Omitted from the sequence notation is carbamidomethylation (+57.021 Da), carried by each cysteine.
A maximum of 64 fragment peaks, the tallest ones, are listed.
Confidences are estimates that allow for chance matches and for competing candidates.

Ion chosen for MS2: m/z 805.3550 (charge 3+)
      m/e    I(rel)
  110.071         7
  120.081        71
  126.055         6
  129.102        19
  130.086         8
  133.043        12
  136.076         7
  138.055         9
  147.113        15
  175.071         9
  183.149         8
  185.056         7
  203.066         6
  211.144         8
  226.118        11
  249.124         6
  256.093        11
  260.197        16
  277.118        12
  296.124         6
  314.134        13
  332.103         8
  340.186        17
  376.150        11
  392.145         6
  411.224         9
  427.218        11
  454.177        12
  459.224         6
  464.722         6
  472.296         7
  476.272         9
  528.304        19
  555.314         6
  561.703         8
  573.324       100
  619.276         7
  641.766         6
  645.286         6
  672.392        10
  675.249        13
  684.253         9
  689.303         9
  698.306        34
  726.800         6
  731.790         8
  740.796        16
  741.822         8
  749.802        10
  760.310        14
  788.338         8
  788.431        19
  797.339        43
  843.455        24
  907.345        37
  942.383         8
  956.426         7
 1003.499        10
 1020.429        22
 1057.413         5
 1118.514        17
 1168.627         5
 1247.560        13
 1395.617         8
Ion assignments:
- 147.113: y1
- 260.197: y2
- 476.272: y4
- 573.324: y5
- 672.392: y6
- 843.455: y8
- 1118.514: y10
- 1247.560: y11
- 203.066: b2
- 645.286: b6
- 760.310: b7
- 907.345: b8
- 454.177: b8 2+
- 1020.429: b9
- 129.102: y1-H2O
- 130.086: y1-NH3
- 555.314: y5-H2O
- 689.303: y12-NH3 2+
- 185.056: b2-H2O
- 256.093: b3-H2O
- 956.426: b9-CH4SO
- 175.071: a2
- 249.124: int(FE-CO)
- 277.118: int(FE)
- 296.124: int(PSE-H2O)
- 314.134: int(PSE)
- 332.103: int(CGN)
- 392.145: int(FED)
- 427.218: int(PSEL)
- 120.081: Imm-F
- 133.043: Imm-C(cam)
Top hit: DSAQKDDM(+15.99)IFEDCGNVPSELK
Confidence: firm
Other possibilities: none
Calculated mass: 2413.0414 Da | Mass error: +0.8 ppm | Explained intensity: 59% | Bond coverage: 13 of 20 | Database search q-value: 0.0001 | From protein: Sodium/potassium-transporting ATPase subunit beta (ATP1B1, G3MWR4) | Location: 114-134 | Measured neutral mass: 2413.043 Da

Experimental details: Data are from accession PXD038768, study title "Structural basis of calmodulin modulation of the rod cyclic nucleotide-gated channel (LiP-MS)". This sample is of Bos taurus origin. Peptides were generated by digestion with trypsin. For these measurements the instrument was Orbitrap Exploris 480 and fragmentation was done by HCD.